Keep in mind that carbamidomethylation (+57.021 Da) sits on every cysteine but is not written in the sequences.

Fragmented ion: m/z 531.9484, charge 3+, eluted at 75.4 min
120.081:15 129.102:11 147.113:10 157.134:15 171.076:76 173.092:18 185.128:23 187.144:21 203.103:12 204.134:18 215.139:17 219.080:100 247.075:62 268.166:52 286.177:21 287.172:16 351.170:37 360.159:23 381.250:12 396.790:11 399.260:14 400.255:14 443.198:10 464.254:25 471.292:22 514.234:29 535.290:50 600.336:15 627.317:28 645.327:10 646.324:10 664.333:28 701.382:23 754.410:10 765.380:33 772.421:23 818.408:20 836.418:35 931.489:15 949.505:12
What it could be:
  DMIATLLATEALM[+15.9949]GK | confident, 99%
Mods: oxidation on M13; Chemical formula: C68H120N16O23S2; Theoretical neutral mass: 1592.8154 Da; Precursor error: +5.0 ppm; Cleavages seen: 11 of 14; Protein match: Methyltetrahydrofolate cobalamin methyltransferase (GQ588_00950, A0A857DDM9); Protein's organism: Dehalobacter restrictus; Order taken from the database: D1-M2, A4-L6
Peak annotations: y1 = 147.113, y2 = 204.134, y3 = 351.170, y4 = 464.254, y5 = 535.290, y6 = 664.333, y7 = 765.380, y8 = 836.418, y9 = 949.505, b2 = 247.075, b3 = 360.159, b6 = 645.327, y1-H2O = 129.102, y3-CH4SO = 287.172, y4-CH4SO = 400.255, y5-CH4SO = 471.292, y6-CH4SO = 600.336, y6-H2O = 646.324, y7-CH4SO = 701.382, y8-CH4SO = 772.421, y8-H2O = 818.408, y9-H2O = 931.489, b5-H2O = 514.234, b6-H2O = 627.317, a2 = 219.080, IA-CO internal = 157.134, AT internal = 173.092, IA internal = 185.128, TL-CO internal = 187.144, TL internal = 215.139, IAT-H2O internal = 268.166, IAT internal = 286.177, IATL internal = 399.260

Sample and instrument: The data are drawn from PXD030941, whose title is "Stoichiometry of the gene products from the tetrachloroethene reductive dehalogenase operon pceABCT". The sample comes from Dehalobacter restrictus. The proteins were cleaved with trypsin. The fragmentation method was HCD, and the measurements were made on Orbitrap Exploris 480.